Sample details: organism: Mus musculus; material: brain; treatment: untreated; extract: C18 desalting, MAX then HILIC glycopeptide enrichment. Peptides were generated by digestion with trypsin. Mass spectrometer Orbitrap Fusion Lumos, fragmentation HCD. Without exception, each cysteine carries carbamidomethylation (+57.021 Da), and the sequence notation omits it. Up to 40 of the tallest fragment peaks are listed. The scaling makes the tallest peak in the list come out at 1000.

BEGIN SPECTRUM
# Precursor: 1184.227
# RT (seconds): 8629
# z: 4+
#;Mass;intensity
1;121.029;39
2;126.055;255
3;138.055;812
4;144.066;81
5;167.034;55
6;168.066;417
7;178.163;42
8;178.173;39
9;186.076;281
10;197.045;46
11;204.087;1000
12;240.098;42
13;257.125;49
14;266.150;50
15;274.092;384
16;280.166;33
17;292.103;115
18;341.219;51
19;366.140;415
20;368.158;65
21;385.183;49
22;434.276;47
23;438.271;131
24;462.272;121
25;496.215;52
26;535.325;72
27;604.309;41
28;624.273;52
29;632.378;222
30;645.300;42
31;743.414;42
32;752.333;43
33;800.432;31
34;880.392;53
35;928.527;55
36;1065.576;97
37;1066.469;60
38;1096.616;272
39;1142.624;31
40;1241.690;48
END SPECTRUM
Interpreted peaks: none
Leading candidate: no confident match
Neutral mass: 4732.879 Da